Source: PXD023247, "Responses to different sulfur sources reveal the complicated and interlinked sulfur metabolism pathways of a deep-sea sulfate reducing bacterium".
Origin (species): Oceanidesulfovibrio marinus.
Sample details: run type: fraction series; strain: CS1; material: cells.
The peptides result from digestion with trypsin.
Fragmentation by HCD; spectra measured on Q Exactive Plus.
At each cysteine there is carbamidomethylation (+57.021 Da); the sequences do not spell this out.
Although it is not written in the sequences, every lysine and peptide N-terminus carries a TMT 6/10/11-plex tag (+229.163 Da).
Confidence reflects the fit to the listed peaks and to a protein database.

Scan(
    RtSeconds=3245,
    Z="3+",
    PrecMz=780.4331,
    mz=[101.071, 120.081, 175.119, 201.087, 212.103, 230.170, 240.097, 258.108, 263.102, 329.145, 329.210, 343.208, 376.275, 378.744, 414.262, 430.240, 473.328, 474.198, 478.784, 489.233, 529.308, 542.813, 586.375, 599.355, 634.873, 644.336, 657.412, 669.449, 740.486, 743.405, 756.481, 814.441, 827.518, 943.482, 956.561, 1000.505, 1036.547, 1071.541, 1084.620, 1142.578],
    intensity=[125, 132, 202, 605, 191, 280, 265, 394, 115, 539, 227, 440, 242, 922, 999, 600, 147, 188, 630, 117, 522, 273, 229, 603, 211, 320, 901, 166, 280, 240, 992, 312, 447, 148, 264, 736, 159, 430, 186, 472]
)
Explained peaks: 101.071 = immonium Q | 175.119 = y1 | 201.087 = int. AE | 230.170 = cleaved tag | 240.097 = int. EQ-H2O | 258.108 = int. EQ | 329.145 = int. AEQ | 343.208 = y3 | 430.240 = y4 | 529.308 = y5 | 586.375 = b4 | 644.336 = y6 | 657.412 = b5 | 743.405 = y7 | 756.481 = b6 | 814.441 = y8 | 827.518 = b7 | 943.482 = y9 | 956.561 = b8 | 1000.505 = y10 | 1071.541 = y11 | 1084.620 = b9 | 1142.578 = y12
Best hit: ATALAVAEQLAAGEAVDVSPAR
ID confidence: very strong
Close rivals: none
Mods: only the fixed ones; Measured neutral mass: 2338.277 Da; Residues the ladder does not order: A1-L4, P20-A21